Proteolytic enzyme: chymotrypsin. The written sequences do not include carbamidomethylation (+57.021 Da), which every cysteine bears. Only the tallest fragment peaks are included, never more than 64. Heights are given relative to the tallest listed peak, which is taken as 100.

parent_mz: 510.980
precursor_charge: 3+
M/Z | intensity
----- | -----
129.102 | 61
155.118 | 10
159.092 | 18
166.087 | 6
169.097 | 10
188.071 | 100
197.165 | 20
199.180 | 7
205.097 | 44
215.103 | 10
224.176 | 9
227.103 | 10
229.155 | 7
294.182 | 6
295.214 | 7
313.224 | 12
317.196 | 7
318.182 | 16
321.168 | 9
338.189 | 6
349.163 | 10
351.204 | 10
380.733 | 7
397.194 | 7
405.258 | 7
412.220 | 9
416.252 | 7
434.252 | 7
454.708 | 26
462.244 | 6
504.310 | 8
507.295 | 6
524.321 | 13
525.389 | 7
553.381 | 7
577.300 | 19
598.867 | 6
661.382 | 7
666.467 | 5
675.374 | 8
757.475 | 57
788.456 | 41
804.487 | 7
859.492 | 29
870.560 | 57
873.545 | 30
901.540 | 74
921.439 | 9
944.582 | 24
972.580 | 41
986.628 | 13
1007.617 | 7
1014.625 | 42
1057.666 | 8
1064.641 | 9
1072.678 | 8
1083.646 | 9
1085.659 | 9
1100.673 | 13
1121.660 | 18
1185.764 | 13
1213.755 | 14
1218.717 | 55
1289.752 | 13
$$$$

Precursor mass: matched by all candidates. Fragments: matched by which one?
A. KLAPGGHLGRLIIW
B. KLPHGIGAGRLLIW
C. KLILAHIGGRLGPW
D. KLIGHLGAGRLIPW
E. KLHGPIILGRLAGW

Choice A (KLAPGGHLGRLIIW).

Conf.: 99%
Assignments:
159.092 immonium W
205.097 y1
224.176 b2-H2O
295.214 b3-H2O
313.224 b3
318.182 y2
349.163 int. PGGH
416.252 b9^2+
462.244 int. PGGHL
504.310 y8^2+
507.295 b6-NH3
524.321 b6
598.867 b12-NH3^2+
661.382 b7
757.475 y6
870.560 y7
1007.617 y8
1064.641 y9
1072.678 a11
1083.646 b11-NH3
1100.673 b11
1121.660 y10
1185.764 a12
1213.755 b12
1218.717 y11
1289.752 y12